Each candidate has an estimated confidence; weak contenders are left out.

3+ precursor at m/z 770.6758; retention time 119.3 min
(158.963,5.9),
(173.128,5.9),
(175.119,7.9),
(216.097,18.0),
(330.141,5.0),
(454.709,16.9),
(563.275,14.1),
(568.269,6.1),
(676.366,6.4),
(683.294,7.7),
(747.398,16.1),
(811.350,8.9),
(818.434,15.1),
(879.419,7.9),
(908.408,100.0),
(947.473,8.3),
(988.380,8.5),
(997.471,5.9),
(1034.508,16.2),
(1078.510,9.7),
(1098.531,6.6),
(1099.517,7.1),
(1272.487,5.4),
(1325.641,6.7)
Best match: YGGYNTAM[Oxidation]NPFGIPQDEYTR (confidence 90%)
Modified residues: oxidation on M8 | Theoretical neutral mass: 2309.0059 Da | Mass error: -0.1 ppm | Intensity explained: 60% | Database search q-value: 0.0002 | Protein match: DNA damage-inducible protein 1 (DDI1, P40087) | Protein's organism: Saccharomyces cerevisiae | Precursor neutral mass: 2309.006 Da | Residues whose order the peaks leave open: Y1-N9, P10-F11, G12-I13, E17-T19
Ion assignments: y1 at 175.119, internal NT at 216.097, y7²⁺ at 454.709, y4 at 568.269, y5 at 683.294, y6 at 811.350, y7 at 908.408, b9 at 988.380, y9 at 1078.510, b12-NH3 at 1272.487

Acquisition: The sample material stems from Saccharomyces cerevisiae. Sample conditions: material: whole cell lysate, affinity pulldown eluate; medium: YPD; time: mid-exponential phase. Protease: trypsin. Which instrument? Q Exactive.